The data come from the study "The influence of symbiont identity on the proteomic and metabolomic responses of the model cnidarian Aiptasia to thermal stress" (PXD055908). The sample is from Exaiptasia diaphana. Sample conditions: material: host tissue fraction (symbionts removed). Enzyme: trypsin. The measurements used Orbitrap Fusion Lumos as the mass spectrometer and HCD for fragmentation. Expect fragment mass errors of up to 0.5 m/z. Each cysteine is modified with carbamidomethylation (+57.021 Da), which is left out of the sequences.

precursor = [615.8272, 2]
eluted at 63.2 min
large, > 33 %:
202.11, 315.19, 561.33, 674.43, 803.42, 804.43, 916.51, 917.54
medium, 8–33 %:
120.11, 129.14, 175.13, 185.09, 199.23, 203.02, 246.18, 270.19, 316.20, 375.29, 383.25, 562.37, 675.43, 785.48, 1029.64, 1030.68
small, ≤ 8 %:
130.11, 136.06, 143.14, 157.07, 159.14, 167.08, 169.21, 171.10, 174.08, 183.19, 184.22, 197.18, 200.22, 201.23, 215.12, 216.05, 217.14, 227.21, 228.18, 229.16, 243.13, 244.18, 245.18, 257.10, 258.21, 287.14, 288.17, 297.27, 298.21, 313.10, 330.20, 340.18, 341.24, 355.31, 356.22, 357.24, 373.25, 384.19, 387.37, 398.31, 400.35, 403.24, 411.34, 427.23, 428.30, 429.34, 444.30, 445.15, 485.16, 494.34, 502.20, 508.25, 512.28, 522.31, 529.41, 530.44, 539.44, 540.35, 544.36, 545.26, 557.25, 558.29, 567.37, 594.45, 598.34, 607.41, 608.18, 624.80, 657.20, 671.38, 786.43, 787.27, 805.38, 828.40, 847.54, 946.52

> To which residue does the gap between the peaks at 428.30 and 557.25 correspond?
The gap amounts to 128.95; the matching residue is glutamate (E) at residue mass 129.04.

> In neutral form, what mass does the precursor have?
1229.640 Da, where the mass equals 2 times (m/z − 1.00728).

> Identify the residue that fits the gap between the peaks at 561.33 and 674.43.
Difference 113.10, in line with leucine or isoleucine (L/I) (residue mass 113.08).

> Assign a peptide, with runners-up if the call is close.
SNLLELWEAR, very high, 99%

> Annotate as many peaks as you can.
y1+ at 175.13; y2+ at 246.18; y3+ at 375.29; y4+ at 561.33; y5+ at 674.43; y6+ at 803.42; y7+ at 916.51; y8+ at 1029.64; b2+ at 202.11; b3+ at 315.19; b4+ at 428.30; b5+ at 557.25; y2-NH3+ at 229.16; y6-H2O+ at 785.48; b2-NH3+ at 185.09; b3-H2O+ at 297.27; b3-NH3+ at 298.21; b4-NH3+ at 411.34; b5-NH3+ at 540.35; a2+ at 174.08; a3+ at 287.14; a4+ at 400.35; imm W at 159.14; y4+ 13C at 562.37; y5+ 13C at 675.43; y6+ 13C at 804.43; y7+ 13C at 917.54; y8+ 13C at 1030.68

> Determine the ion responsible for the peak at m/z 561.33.
The annotation at m/z 561.33 is y4+, which stands for the last 4 residues (WEAR), charge 1+.